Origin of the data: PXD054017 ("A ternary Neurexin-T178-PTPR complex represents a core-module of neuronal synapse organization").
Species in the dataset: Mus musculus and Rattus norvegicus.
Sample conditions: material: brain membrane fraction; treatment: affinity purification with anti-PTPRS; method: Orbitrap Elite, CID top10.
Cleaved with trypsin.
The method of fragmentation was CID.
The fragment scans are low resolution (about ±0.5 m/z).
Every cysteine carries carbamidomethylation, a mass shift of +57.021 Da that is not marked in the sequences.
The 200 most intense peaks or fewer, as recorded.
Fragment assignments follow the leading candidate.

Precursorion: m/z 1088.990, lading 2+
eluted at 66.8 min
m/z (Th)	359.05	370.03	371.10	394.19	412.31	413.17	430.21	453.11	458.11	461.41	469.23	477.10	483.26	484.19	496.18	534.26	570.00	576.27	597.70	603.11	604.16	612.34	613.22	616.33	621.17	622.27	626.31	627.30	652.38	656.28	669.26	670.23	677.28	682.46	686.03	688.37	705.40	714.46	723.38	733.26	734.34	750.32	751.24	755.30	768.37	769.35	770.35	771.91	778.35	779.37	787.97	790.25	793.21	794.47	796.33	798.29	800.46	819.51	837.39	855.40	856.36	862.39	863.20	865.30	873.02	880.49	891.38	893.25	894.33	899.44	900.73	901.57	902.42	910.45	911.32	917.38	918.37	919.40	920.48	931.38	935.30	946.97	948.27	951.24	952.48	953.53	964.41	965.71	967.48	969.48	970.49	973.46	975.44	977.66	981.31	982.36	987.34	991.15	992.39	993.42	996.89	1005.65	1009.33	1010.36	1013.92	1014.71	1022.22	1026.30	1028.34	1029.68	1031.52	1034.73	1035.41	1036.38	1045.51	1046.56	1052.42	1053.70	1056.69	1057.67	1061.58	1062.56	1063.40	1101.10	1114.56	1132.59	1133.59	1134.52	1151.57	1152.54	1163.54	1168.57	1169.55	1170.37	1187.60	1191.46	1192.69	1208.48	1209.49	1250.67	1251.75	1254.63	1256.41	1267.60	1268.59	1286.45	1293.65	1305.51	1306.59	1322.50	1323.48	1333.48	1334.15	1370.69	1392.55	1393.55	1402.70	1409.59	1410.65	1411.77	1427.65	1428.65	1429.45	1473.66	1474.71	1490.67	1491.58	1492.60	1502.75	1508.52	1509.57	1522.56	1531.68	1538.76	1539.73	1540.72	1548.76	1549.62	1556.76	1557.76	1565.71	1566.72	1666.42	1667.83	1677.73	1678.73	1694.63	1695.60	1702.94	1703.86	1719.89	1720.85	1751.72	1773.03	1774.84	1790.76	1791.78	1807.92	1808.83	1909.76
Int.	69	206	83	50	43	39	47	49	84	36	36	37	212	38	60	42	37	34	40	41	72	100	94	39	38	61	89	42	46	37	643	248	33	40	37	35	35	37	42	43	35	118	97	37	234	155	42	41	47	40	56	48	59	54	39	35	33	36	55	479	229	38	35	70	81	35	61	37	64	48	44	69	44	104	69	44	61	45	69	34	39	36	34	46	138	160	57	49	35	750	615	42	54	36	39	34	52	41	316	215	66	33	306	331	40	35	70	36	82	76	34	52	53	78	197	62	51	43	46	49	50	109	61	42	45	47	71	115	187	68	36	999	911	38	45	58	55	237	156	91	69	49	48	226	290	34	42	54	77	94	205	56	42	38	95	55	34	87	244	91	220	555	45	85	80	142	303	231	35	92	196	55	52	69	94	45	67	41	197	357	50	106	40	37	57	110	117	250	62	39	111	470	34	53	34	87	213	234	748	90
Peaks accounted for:
| m/z | ion |
|---|---|
| 370.03 | y3 |
| 483.26 | y4 |
| 612.34 | y5 |
| 669.26 | y6 |
| 768.37 | y7 |
| 855.40 | y8 |
| 969.48 | y9 |
| 1168.57 | y11 |
| 1267.60 | y12 |
| 1427.65 | y13 |
| 1556.76 | y14 |
| 1719.89 | y15 |
| 359.05 | b3 |
| 458.11 | b4 |
| 621.17 | b5 |
| 750.32 | b6 |
| 1009.33 | b8 |
| 1208.48 | b10 |
| 1322.50 | b11 |
| 1409.59 | b12 |
| 1508.52 | b13 |
| 1565.71 | b14 |
| 1694.63 | b15 |
| 837.39 | y8-H2O |
| 952.48 | y9-NH3 |
| 1151.57 | y11-NH3 |
| 1250.67 | y12-NH3 |
| 1410.65 | y13-NH3 |
| 1538.76 | y14-H2O |
| 1539.73 | y14-NH3 |
| 603.11 | b5-H2O |
| 604.16 | b5-NH3 |
| 733.26 | b6-NH3 |
| 893.25 | b7-NH3 |
| 992.39 | b8-NH3 |
| 1191.46 | b10-NH3 |
| 1305.51 | b11-NH3 |
| 1392.55 | b12-NH3 |
| 1490.67 | b13-H2O |
| 1491.58 | b13-NH3 |
| 1790.76 | b16-NH3 |
| 430.21 | a4 |
| 981.31 | a8 |
| 484.19 | y4 13C |
| 670.23 | y6 13C |
| 856.36 | y8 13C |
| 993.42 | b8-NH3 13C |
| 1152.54 | y11-NH3 13C |
| 1169.55 | y11 13C |
| 1209.49 | b10 13C |
| 1251.75 | y12-NH3 13C |
| 1393.55 | b12-NH3 13C |
| 1411.77 | y13-NH3 13C |
| 1492.60 | b13-NH3 13C |
| 1540.72 | y14-NH3 13C |
Proposed sequence: DENVYECVAQNSVGEITIH [almost certain]
Elemental formula: C91H141N25O35S; Calculated mass: 2175.9743 Da; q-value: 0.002; Protein match: Receptor-type tyrosine-protein phosphatase S (Ptprs, B0V2N1); Species: Mus musculus; Observed mass: 2175.965 Da; Specificity: one end was not made by the enzyme